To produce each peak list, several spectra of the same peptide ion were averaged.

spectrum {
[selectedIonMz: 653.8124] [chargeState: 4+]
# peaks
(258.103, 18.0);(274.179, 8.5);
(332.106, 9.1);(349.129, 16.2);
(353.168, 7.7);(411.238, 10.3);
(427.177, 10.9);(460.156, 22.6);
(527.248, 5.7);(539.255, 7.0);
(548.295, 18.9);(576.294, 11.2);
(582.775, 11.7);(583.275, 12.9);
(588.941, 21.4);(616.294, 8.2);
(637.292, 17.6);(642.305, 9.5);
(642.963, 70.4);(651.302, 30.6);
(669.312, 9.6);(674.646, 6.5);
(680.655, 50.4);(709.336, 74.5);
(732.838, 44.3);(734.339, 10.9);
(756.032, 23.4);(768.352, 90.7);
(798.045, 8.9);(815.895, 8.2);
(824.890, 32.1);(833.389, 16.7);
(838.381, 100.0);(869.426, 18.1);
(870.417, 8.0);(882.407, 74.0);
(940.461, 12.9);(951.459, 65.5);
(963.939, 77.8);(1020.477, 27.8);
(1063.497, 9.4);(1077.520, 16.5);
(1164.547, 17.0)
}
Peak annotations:
258.103: internal EQ
274.179: y2
332.106: b3
411.238: y3
460.156: b4
539.255: y9²⁺
548.295: y4
582.775: y10²⁺
583.275: y10²⁺ M+1
642.305: y11-H2O²⁺
642.963: y16³⁺
651.302: y11²⁺
669.312: b6-NH3
680.655: y17³⁺
732.838: y12²⁺
768.352: b13²⁺
815.895: y14-H2O²⁺
824.890: y14²⁺
869.426: y7
870.417: y7 M+1
882.407: y15²⁺
940.461: y8
963.939: y16²⁺
1020.477: y17²⁺
1164.547: y10
Best match: SDEQLLYDIAYHSHAGTYHHVR (0.99)
Mods: none
Calculated monoisotopic mass: 2611.2204 Da
Intensity explained: 62%
Bond coverage: 15 of 21
Order not shown by the fragments: S1-E3, I9-A10, G16-Y18, V21-R22

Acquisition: Taxon: Zea mays. Fragmentation type: CID.